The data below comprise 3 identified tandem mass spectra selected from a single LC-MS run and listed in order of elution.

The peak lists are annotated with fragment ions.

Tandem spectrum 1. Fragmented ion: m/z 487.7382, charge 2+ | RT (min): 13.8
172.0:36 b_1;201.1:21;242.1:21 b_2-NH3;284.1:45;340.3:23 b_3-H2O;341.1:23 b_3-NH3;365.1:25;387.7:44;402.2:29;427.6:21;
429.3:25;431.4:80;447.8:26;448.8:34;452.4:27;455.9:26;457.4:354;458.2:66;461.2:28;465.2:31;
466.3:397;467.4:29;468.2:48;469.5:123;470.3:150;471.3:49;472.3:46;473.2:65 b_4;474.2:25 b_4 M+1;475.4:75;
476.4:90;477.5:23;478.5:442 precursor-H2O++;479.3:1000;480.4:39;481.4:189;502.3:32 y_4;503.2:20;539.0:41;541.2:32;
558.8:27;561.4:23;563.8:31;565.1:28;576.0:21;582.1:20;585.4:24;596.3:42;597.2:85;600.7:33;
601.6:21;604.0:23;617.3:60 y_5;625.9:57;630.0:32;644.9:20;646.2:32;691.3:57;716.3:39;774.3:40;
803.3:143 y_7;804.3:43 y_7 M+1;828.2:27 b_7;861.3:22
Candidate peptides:
1. (+43.01)-QSVDHFAK - 85%

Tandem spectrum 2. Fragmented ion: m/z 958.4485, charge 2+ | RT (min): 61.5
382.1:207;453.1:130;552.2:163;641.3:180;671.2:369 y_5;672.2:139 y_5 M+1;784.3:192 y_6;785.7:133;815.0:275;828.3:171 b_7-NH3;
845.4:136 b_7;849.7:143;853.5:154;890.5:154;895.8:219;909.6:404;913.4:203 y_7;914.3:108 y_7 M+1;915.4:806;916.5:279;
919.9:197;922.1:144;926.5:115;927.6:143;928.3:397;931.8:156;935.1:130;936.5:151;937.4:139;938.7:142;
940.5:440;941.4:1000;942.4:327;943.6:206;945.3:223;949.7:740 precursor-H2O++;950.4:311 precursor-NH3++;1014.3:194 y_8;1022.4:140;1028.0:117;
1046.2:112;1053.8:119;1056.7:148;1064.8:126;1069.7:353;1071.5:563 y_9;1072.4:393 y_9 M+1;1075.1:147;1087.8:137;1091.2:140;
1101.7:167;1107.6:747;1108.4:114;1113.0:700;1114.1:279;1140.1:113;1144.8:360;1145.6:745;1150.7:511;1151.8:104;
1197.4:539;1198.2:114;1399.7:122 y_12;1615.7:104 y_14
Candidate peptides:
1. WNTDNTLGTEISWENK(+8.01) - 90%

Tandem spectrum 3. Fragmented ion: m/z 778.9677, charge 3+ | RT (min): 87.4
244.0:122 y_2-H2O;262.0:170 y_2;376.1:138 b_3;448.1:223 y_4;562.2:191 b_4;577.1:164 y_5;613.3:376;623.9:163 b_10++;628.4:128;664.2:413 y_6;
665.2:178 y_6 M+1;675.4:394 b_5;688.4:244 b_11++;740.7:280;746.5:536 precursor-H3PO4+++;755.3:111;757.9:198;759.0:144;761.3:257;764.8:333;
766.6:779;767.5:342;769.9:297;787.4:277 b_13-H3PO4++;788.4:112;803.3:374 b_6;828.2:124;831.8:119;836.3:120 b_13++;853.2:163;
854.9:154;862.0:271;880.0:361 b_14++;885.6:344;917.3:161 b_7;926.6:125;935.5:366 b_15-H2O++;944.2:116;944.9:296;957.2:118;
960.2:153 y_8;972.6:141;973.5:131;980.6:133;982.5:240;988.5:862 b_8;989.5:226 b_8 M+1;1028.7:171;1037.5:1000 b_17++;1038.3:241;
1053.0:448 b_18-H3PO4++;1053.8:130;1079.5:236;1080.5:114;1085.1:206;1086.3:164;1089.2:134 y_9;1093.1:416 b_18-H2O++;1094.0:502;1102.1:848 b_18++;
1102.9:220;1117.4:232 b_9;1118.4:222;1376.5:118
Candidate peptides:
1. FVEWLQNAEEES(+79.97)ESEGEEN - 98%

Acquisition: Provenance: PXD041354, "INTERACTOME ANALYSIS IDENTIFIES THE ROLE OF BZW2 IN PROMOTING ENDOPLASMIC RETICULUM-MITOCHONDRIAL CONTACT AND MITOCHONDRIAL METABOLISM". Organism: Homo sapiens. The study maps the interactome of BZW2, a little-studied cancer-promoting protein, using SILAC-labelled anti-FLAG pull-downs from HEK293 cells expressing Flag-tagged versus tag-free BZW2. Two forward and two label-swapped reverse experiments were run, and each run mixes tagged and control pull-downs, so enrichment is read from heavy/light ratios within runs. Enzymatic digestion was performed using trypsin. Fragment spectra were generated by CID and measured on Orbitrap Fusion. Fragment m/z values are accurate only to about 0.5.